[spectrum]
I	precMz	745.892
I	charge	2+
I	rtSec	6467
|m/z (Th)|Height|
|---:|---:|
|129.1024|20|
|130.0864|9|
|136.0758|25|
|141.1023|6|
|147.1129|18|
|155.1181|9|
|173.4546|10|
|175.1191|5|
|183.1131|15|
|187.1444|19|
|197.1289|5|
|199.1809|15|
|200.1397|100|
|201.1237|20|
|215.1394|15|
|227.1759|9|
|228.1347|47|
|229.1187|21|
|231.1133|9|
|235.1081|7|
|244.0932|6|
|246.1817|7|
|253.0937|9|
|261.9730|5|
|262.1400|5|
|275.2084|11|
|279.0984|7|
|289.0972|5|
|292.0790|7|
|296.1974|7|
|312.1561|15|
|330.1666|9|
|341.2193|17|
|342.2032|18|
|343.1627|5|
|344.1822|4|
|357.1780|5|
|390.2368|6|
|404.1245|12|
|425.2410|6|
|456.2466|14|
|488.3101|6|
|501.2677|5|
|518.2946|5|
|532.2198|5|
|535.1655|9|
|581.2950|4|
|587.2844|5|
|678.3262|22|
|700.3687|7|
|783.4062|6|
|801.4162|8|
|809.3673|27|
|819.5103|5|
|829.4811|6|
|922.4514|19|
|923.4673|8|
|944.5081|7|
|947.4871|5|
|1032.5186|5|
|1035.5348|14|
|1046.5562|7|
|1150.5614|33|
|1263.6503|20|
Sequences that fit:
1. NLIDLLMC[+57.0215]QDKK | firm
Mods: carbamidomethylation on C8; Calculated monoisotopic mass: 1489.7633 Da; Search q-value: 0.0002; Source protein: DUF4132 domain-containing protein (HMPREF0397_1478, D5RE43); Residues: 553-564; Organism: Fusobacterium nucleatum; Measured neutral mass: 1489.769 Da
Explained peaks: 147.1129 = y1; 275.2084 = y2; 390.2368 = y3; 518.2946 = y4; 678.3262 = y5; 809.3673 = y6; 922.4514 = y7; 1035.5348 = y8; 1150.5614 = y9; 1263.6503 = y10; 228.1347 = b2; 341.2193 = b3; 456.2466 = b4; 129.1024 = y1-H2O; 130.0864 = y1-NH3; 501.2677 = y4-NH3; 200.1397 = a2; 199.1809 = int LI-CO; 201.1237 = int ID-CO; 227.1759 = int LI; 229.1187 = int ID; 244.0932 = int QD; 289.0972 = int C[+57.0215]Q; 292.0790 = int MC[+57.0215]; 342.2032 = int LID; 404.1245 = int C[+57.0215]QD; 532.2198 = int C[+57.0215]QDK; 535.1655 = int MC[+57.0215]QD

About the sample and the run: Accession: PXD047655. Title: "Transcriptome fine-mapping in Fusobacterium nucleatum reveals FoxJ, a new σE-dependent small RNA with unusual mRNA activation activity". Species of origin: Fusobacterium nucleatum subsp. nucleatum ATCC 23726. Experimental condition: strain: ATCC 23726; material: cells; genome: NZ_CP028109.1. Protein digestion was performed with trypsin. Instrument: Orbitrap Fusion, HCD.